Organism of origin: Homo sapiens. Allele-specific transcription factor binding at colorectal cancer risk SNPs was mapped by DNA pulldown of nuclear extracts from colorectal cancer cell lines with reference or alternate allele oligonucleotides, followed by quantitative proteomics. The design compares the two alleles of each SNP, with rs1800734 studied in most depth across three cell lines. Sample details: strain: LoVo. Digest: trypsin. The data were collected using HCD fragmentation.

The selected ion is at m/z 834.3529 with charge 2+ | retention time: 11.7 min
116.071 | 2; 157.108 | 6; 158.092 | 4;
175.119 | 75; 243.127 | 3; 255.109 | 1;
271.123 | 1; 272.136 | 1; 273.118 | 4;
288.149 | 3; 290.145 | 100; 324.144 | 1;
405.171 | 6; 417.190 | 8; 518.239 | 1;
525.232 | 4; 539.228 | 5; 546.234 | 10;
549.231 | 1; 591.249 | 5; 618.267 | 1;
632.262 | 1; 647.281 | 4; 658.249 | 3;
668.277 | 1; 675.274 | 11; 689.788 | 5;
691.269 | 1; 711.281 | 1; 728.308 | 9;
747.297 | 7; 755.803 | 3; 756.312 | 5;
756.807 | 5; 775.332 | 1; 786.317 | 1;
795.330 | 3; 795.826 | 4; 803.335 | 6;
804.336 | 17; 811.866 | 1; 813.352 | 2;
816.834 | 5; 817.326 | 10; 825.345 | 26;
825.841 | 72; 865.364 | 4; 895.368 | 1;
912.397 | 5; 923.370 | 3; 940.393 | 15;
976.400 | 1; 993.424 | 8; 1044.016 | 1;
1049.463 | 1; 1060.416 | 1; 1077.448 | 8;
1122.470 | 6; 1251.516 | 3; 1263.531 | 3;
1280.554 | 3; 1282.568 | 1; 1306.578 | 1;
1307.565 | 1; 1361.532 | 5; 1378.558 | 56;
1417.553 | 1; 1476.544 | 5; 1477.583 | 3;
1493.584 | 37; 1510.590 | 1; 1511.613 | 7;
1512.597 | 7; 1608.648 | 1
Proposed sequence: RMEEEQHHWDDR - 99%
Modified residues: none; Chemical formula: C68H98N24O24S; Matched intensity: 87%; Backbone bonds with an ion: 11 of 11; Source protein: Zinc finger RNA-binding protein (ZFR, Q96KR1); Precursor neutral mass: 1666.691 Da; Residues the ladder does not order: none
Assignments: [(157.11, "y1-H2O"), (158.09, "y1-NH3"), (175.12, "y1"), (271.12, "b2-NH3"), (272.14, "y2-H2O"), (273.12, "y2-NH3"), (288.15, "b2"), (290.15, "y2"), (324.14, "internal-HW"), (405.17, "y3"), (417.19, "b3"), (518.24, "a4"), (539.23, "b8^2"), (546.23, "b4"), (591.25, "y4"), (632.26, "b9^2"), (647.28, "a5"), (658.25, "b5-NH3"), (675.27, "b5"), (689.79, "b10^2"), (711.28, "y5-NH3"), (728.31, "y5"), (747.30, "b11^2"), (756.31, "y11^2"), (756.81, "y11^2 13C"), (786.32, "b6-NH3"), (803.34, "b6"), (825.35, "prec-H2O^2"), (825.84, "prec-NH3^2"), (865.36, "y6"), (912.40, "a7"), (923.37, "b7-NH3"), (940.39, "b7"), (976.40, "y7-NH3"), (993.42, "y7"), (1049.46, "a8"), (1060.42, "b8-NH3"), (1077.45, "b8"), (1122.47, "y8"), (1251.52, "y9"), (1263.53, "b9"), (1361.53, "b10-NH3"), (1378.56, "b10"), (1476.54, "b11-NH3"), (1493.58, "b11"), (1511.61, "y11")]